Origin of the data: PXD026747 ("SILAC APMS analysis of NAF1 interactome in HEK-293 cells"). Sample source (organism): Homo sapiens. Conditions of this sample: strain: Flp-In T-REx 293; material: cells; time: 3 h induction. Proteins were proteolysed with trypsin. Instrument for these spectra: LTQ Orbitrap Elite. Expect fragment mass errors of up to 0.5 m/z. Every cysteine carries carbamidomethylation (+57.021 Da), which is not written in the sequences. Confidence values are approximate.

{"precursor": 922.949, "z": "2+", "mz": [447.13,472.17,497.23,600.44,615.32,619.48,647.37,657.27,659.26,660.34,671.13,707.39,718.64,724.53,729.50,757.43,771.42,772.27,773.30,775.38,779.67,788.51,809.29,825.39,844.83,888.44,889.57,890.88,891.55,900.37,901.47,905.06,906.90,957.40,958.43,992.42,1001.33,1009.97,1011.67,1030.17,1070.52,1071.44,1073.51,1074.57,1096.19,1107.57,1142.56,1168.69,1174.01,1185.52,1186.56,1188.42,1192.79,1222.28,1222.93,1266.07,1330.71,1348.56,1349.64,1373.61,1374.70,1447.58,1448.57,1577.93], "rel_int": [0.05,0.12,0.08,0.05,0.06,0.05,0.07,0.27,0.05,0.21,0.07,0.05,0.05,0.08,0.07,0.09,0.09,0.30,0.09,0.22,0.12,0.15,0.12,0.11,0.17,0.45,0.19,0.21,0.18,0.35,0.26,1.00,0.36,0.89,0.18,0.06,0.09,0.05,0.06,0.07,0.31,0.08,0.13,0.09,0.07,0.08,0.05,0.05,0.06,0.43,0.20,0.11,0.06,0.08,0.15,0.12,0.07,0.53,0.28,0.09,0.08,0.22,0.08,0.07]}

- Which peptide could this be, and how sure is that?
  GVIQVYDLGQDGQGM(ox)SR(+6)
Conf.: very strong, 99%
Other possibilities: none

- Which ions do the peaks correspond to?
  472.17  y4
600.44  y5
657.27  y6
772.27  y7
900.37  y8
957.40  y9
1070.52  y10
1185.52  y11
1348.56  y12
1447.58  y13
724.53  y13 2+
788.51  y14 2+
844.83  y15 2+
497.23  b5
660.34  b6
775.38  b7
888.44  b8
1073.51  b10
1188.42  b11
1373.61  b13
757.43  b7-H2O
773.30  y7 13C
889.57  b8 13C
958.43  y9 13C
1071.44  y10 13C
1074.57  b10 13C
1186.56  y11 13C
1349.64  y12 13C
1374.70  b13 13C
1448.57  y13 13C

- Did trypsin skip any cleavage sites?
  There are none.

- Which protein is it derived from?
  Nuclear pore complex protein Nup155 (NUP155, O75694), residues 298 to 314.